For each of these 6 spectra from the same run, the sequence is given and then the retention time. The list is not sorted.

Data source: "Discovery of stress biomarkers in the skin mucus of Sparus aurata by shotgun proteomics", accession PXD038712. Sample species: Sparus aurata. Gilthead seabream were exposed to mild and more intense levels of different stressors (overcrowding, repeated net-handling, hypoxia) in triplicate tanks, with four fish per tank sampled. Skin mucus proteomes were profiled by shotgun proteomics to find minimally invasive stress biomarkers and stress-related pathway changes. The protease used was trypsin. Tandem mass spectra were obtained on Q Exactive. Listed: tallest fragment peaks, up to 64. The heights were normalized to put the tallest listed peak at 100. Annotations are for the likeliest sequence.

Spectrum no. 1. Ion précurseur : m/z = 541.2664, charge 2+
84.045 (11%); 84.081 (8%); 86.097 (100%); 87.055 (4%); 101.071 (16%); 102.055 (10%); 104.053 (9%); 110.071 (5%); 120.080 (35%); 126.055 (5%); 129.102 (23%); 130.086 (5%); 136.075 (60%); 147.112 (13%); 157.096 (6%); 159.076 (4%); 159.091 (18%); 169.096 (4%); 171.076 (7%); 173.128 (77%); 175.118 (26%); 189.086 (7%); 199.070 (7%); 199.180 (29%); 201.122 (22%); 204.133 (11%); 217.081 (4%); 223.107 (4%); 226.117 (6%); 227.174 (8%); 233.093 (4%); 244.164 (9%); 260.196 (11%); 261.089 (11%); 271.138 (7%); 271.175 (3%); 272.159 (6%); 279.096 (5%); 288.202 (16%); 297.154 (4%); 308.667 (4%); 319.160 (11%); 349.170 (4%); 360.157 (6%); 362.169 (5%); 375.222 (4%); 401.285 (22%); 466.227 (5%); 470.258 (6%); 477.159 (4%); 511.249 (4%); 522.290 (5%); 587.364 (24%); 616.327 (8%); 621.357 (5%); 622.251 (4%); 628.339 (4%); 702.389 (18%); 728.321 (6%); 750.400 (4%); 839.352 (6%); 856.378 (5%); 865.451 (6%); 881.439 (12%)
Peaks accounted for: 86.097 is L/I immonium; 136.075 is Y immonium; 199.180 is int. LI-CO; 175.118 is y1+; 587.364 is y4+; 401.285 is y3+; 159.091 is W immonium; 702.389 is y5+; 288.202 is y2+; 84.045 is E-H2O immonium; 102.055 is a1+; 227.174 is int. LI; 189.086 is a2+; 199.070 is b2-H2O+; 865.451 is y6+; 279.096 is int. YD; 217.081 is b2+; 477.159 is b4-H2O+; 271.175 is y2-NH3+
Rank 1: ESYDWLIR (confidence 90%)
Eluted at 105.1 min

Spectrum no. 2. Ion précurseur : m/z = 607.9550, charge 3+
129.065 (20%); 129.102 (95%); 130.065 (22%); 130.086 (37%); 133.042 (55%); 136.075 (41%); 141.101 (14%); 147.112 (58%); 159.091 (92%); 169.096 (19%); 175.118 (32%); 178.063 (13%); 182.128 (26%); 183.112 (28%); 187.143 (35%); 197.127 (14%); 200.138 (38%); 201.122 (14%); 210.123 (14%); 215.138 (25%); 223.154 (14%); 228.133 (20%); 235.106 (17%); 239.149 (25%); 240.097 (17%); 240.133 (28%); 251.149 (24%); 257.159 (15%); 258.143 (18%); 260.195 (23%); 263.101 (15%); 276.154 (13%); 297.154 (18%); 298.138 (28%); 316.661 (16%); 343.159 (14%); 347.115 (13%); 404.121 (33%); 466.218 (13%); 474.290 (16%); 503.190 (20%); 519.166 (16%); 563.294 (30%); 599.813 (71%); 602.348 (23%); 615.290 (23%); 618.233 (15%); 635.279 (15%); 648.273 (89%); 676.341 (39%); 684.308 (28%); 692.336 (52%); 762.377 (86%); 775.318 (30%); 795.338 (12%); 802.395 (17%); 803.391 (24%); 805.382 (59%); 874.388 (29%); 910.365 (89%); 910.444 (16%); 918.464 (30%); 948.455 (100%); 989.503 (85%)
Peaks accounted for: 948.455 is y7+; 129.102 is y1-H2O+; 159.091 is W immonium; 762.377 is y6+; 147.112 is y1+; 133.042 is C(cam) immonium; 130.086 is y1-NH3+; 404.121 is int. C(cam)QD; 775.318 is b6+; 874.388 is b7+; 240.133 is b2-NH3+; 239.149 is b2-H2O+; 602.348 is y5+; 615.290 is b5+; 260.195 is y2+; 503.190 is int. C(cam)QDV; 228.133 is b4++; 169.096 is b3-NH3++; 474.290 is y4+; 519.166 is int. PTC(cam)C(cam); 618.233 is int. PTC(cam)C(cam)V; 257.159 is b2+; 343.159 is int. QDV; 466.218 is y7-NH3++
Rank 1: KQPTC(cam)C(cam)VWC(cam)QDVLK (confidence 99%)
Eluted at 71.7 min

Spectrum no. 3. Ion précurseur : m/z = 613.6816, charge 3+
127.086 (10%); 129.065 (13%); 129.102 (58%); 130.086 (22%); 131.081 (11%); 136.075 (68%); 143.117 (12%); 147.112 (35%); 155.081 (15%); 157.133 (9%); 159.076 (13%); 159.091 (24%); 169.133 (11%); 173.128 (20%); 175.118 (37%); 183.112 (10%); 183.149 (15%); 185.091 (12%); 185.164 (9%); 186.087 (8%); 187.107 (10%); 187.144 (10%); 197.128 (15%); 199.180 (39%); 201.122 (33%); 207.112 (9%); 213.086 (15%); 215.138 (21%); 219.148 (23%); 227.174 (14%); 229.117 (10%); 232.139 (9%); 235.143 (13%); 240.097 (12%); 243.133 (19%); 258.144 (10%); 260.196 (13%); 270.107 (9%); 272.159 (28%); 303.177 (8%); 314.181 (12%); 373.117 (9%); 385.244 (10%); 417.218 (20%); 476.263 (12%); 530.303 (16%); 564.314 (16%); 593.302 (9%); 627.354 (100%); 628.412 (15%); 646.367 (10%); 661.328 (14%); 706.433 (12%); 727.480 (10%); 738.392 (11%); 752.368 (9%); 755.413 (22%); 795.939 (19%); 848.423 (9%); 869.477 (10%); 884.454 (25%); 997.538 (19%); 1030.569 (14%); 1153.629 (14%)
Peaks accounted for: 627.354 is y6+; 175.118 is y1+; 272.159 is b3+; 884.454 is y8+; 755.413 is y7+; 417.218 is y4+; 997.538 is y9+; 530.303 is y5+; 1153.629 is y11+; 159.076 is b2+; 314.181 is y6++; 131.081 is a2+; 738.392 is y7-NH3+; 258.144 is int. TVG; 385.244 is b4+
Rank 1: SAILTTVGVLEQPLGNAR (confidence 99%)
Eluted at 127.2 min

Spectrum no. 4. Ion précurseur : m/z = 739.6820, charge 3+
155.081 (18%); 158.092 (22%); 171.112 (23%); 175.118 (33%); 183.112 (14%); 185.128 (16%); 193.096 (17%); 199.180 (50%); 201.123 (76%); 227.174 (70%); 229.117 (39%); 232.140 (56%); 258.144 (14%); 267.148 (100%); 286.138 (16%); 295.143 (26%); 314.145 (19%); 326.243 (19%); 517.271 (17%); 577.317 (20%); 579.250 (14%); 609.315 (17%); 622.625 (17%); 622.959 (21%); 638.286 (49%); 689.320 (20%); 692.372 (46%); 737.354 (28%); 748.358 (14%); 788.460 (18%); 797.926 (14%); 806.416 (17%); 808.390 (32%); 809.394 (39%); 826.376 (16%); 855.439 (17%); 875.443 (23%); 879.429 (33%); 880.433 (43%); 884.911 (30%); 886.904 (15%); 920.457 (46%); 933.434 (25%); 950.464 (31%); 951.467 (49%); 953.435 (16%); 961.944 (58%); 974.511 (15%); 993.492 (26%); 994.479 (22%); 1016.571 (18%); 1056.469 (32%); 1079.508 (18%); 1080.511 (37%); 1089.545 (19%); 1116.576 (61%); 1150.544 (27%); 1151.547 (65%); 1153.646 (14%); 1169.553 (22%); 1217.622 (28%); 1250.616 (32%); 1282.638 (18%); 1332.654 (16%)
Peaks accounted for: 267.148 is a2+; 1116.576 is y9+; 961.944 is y17++; 692.372 is y5+; 920.457 is y7+; 884.911 is y15++; 1217.622 is y10+; 295.143 is b2+; 933.434 is y16++; 622.959 is y16+++ isotope; 806.416 is y6+; 622.625 is y16+++; 609.315 is y10++; 953.435 is y17-NH3++; 1332.654 is y11+; 748.358 is y12++; 258.144 is y2-H2O+
Rank 1: FFGPGSEYDTPVNNPYREK (confidence 99%)
Likely also present: LLVAEAAAVGYQDR/2 at m/z 738.40, with 175.118 is y1+; 227.174 is b2+; 326.243 is b3+; 638.286 is y5+; 737.354 is y6+; 808.390 is y7+; 879.429 is y8+; 950.464 is y9+; 1079.508 is y10+; 1150.544 is y11+
Eluted at 87.9 min

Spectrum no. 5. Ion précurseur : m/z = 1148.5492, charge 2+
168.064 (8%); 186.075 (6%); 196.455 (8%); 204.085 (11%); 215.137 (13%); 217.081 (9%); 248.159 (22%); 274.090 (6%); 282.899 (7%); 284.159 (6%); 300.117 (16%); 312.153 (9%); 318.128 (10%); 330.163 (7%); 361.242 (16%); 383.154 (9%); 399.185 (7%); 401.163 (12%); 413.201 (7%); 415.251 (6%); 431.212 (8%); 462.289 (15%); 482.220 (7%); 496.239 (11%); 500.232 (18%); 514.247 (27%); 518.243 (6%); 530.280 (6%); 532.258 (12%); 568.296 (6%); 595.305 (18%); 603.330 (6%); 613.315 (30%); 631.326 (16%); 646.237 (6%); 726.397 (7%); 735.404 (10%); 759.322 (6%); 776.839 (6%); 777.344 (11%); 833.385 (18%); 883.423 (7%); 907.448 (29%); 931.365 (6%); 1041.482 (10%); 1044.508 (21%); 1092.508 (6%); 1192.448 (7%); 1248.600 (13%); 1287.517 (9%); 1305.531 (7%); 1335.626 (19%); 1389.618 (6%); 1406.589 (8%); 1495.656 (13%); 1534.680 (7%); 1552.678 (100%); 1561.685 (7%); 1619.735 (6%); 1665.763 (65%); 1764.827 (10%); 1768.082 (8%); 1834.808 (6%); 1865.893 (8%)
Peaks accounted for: 1552.678 is y14+; 1665.763 is y15+; 613.315 is b6-H2O+; 907.448 is y8+; 514.247 is b5-H2O+; 248.159 is y2+; 1044.508 is y9+; 1335.626 is y12+; 833.385 is y15++; 631.326 is b6+; 300.117 is int. TDT-H2O; 361.242 is y3+; 462.289 is y4+; 1495.656 is y13+; 215.137 is b2+; 1248.600 is y11+; 532.258 is b5+; 777.344 is y14++ isotope; 318.128 is int. TDT; 735.404 is y6+; 1764.827 is y16+; 1041.482 is y19++; 217.081 is int. TD; 312.153 is b3-H2O+; 1865.893 is y17+; 431.212 is b4+; 726.397 is b7-H2O+; 1561.685 is b15+; 413.201 is b4-H2O+; 1534.680 is y14-H2O+; 330.163 is b3+; 603.330 is a6+; 415.251 is int. TTVI; 776.839 is y14++; 1834.808 is b17+
Rank 1: LTDTTVIGC(cam)SGFHGDC(cam)LTLTK (confidence 99%)
Eluted at 93.8 min

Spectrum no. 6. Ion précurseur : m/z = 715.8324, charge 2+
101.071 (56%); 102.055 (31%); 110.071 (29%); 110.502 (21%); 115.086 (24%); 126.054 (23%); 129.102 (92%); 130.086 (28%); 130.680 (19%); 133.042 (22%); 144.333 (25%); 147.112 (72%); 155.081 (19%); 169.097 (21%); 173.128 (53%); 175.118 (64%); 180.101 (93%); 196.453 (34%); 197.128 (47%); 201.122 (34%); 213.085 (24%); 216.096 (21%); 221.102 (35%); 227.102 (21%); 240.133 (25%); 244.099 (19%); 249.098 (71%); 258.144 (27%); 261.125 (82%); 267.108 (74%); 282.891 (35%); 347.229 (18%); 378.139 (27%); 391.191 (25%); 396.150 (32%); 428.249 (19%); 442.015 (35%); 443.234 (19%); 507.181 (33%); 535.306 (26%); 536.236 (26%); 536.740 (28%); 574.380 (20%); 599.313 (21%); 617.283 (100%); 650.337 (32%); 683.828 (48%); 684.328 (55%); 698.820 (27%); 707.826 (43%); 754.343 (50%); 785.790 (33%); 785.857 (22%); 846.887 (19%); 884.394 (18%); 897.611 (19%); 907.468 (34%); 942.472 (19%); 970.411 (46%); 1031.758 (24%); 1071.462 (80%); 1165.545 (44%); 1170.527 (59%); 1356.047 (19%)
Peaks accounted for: 617.283 is y5+; 261.125 is b2+; 1071.462 is y9+; 175.118 is y1+; 1170.527 is y10+; 684.328 is precursor-CH4SO++ isotope; 754.343 is y6+; 683.828 is precursor-CH4SO++; 197.128 is b2-CH4SO+; 970.411 is y8+; 102.055 is E immonium; 110.071 is H immonium; 536.740 is y9++ isotope; 536.236 is y9++; 391.191 is y3+; 443.234 is b4-H2O+
Rank 1: LM(ox)VTSEHPESER (confidence 99%)
Eluted at 22.7 min